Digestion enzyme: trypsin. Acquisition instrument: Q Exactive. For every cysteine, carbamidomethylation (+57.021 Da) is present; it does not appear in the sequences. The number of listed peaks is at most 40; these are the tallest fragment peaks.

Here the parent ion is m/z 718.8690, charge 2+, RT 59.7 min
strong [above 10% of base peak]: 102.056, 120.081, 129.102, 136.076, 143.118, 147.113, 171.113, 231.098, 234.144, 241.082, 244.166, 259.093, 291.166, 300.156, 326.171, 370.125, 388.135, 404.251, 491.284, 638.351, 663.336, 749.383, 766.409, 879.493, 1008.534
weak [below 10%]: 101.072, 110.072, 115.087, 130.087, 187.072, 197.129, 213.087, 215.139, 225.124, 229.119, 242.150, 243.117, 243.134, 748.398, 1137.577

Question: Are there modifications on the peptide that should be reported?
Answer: No modifications to list.

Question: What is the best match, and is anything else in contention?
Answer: GIEEELQFSLGSK
P(correct): 99%
Other contenders: none in contention

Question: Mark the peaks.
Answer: 101.072 -> immonium Q, 102.056 -> immonium E, 120.081 -> immonium F, 129.102 -> y1-H2O, 130.087 -> y1-NH3, 143.118 -> a2, 147.113 -> y1, 171.113 -> b2, 215.139 -> internal-IE-CO, 225.124 -> internal-IE-H2O, 231.098 -> internal-EE-CO, 234.144 -> y2, 241.082 -> internal-EE-H2O, 242.150 -> internal-LQ, 243.134 -> internal-IE, 259.093 -> internal-EE, 291.166 -> y3, 300.156 -> b3, 370.125 -> internal-EEE-H2O, 388.135 -> internal-EEE, 404.251 -> y4, 491.284 -> y5, 638.351 -> y6, 748.398 -> y7-H2O, 749.383 -> y7-NH3, 766.409 -> y7, 879.493 -> y8, 1008.534 -> y9, 1137.577 -> y10

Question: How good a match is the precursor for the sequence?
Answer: Calculated m/z 718.8670 implies an error of +2.8 ppm.

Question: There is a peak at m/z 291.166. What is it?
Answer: m/z: 291.166 | Ion: y3 | Description: the last 3 residues (GSK), charge 1+

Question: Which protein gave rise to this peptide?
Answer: C4a anaphylatoxin (LOC100059239, A0A9L0R7H5), residues 1353 to 1365.

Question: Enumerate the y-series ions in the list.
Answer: y1, y2, y3, y4, y5, y6, y7, y8, y9 and y10.